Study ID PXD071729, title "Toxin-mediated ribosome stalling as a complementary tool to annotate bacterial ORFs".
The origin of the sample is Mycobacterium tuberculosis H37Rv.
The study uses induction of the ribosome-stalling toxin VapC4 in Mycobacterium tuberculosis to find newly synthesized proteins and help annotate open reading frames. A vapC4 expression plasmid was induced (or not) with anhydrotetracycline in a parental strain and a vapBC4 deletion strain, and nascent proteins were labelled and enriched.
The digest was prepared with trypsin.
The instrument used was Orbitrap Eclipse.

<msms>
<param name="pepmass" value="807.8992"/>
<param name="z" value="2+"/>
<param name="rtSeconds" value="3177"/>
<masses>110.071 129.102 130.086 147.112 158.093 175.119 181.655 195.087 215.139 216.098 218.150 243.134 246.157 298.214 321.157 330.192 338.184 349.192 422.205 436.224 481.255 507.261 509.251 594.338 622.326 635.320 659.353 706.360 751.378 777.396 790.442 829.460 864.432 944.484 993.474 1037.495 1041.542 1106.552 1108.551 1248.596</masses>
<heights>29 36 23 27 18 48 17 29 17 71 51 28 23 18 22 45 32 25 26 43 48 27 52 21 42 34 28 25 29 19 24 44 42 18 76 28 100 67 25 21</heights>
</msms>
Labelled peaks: {"immonium H": 110.071, "y1-H2O": 129.102, "y1-NH3": 130.086, "y1": 147.112, "internal GH": 195.087, "internal LE-CO": 215.139, "b2": 216.098, "y2": 218.150, "internal LE": 243.134, "y3": 349.192, "y4": 436.224, "a5": 481.255, "y5": 507.261, "b5": 509.251, "a6": 594.338, "b6": 622.326, "y7": 635.320, "y8": 706.360, "b7": 751.378, "y9": 777.396, "y10": 864.432, "y11": 993.474, "b11": 1037.495, "y12": 1106.552, "b12": 1108.551, "b14-H2O": 1248.596}
Candidate: TNVGHLESAAGAASMAK, 99%
Theoretical neutral mass: 1613.7832 Da
Error: +0.4 ppm
Share of listed intensity explained: 67%
Backbone bonds with an ion: 13 of 16
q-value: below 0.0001
Protein: Polyketide synthase Pks13 (pks13, I6X8D2)
Position in protein: 459-475
Residues whose order the peaks leave open: T1-N2, V3-H5